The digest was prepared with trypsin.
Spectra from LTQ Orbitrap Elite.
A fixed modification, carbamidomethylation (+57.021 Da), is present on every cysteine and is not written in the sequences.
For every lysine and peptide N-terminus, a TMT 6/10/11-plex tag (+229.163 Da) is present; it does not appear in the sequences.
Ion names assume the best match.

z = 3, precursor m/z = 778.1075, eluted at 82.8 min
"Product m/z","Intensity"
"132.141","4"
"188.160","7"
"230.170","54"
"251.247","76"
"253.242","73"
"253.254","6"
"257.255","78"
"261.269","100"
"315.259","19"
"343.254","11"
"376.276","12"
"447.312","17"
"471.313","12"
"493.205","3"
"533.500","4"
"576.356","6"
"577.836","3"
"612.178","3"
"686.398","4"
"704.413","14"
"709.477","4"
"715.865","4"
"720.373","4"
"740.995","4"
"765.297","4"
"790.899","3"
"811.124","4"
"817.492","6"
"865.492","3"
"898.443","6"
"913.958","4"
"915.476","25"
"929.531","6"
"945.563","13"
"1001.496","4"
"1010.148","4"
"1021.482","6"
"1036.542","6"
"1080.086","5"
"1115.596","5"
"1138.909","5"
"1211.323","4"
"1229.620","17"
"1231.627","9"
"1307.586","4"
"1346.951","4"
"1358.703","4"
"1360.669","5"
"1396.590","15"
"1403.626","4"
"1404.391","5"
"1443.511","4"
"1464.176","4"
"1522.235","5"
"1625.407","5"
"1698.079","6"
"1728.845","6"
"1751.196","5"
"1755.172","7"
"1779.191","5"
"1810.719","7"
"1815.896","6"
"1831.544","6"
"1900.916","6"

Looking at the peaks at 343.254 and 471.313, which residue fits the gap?
Gap: 128.059 | Match: glutamine (Q) | Residue mass: 128.059

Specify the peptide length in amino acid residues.
Its length is 14 residues.

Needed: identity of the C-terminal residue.
The residue is lysine (K).

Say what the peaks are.
y1 = 376.276, y2 = 447.312, y3 = 576.356, y4 = 704.413, y5 = 817.492, y6 = 945.563, b1 = 343.254, b2 = 471.313, b4 = 686.398, b6 = 915.476, b6-17 = 898.443, a1 = 315.259, whole tag = 230.170

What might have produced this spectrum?
1. IQSQNDKDQLQEAK (firm)

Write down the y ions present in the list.
y1, y2, y3, y4, y5 and y6.